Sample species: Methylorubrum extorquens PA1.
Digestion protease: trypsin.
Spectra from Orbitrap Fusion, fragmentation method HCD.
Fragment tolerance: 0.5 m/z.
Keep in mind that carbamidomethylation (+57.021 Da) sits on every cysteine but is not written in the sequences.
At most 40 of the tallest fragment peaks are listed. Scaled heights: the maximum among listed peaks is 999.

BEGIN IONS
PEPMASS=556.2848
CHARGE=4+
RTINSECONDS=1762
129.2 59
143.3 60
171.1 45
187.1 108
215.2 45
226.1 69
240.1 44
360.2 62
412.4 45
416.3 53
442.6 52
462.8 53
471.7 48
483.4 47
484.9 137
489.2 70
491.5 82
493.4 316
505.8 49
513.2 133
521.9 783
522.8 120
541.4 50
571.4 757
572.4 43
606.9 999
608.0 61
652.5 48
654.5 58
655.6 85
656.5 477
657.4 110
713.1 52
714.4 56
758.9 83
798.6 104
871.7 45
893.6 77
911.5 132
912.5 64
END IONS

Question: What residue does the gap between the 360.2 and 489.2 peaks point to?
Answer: For a gap of 129.0, the match is glutamate (E), with residue mass 129.0.

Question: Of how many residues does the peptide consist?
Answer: Residues: 21.

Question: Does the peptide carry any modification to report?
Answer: None to report.

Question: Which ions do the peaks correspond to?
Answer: 215.2 = y2-NH3; 240.1 = b2-H2O; 360.2 = y3; 416.3 = y7(2+); 483.4 = b4; 489.2 = y4; 493.4 = y9(2+); 505.8 = b9(2+); 521.9 = y10(2+); 541.4 = b10(2+); 571.4 = y11(2+); 606.9 = y12(2+); 656.5 = y13(2+); 713.1 = y14(2+); 798.6 = b7; 911.5 = b8; 912.5 = b8 isotope

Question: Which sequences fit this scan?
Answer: {"EKPQEGEIVAVGPGARDEQGR": 0.99}

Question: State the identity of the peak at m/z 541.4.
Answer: m/z 541.4 = b10(2+); the first 10 residues (EKPQEGEIVA), charge 2+.